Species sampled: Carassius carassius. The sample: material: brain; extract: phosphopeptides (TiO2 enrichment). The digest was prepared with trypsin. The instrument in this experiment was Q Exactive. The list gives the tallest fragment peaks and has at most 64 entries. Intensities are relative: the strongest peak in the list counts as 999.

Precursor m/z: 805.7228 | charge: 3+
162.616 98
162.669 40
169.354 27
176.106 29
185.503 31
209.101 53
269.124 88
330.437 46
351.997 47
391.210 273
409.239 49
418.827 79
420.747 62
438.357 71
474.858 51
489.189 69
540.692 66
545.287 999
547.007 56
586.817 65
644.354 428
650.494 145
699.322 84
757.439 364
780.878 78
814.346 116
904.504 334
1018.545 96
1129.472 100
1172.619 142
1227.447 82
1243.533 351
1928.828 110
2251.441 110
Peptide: HAS(+79.97)LPLDVTDNPGNFIVPLC(+57.02)R
Confidence: confident
Chemical formula: C103H164N29O34PS
Monoisotopic mass: 2414.1454 Da
Precursor error: +0.5 ppm
Matched intensity: 75%
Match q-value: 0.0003
Measured neutral mass: 2414.147 Da
Order not fixed by the main ion series: H1-A2, S3-L4, P5-L6, V8-D10, P12-G13, P18-R21
What each peak is: 209.101: b2+; 269.124: internal-NPG; 391.210: b4-H3PO4+; 489.189: b4+; 545.287: y4+; 586.817: y10++; 644.354: y5+; 699.322: b6+; 757.439: y6+; 780.878: b15-H3PO4++; 814.346: b7+; 904.504: y7+; 1018.545: y8+; 1129.472: b10+; 1172.619: y10+; 1243.533: b11+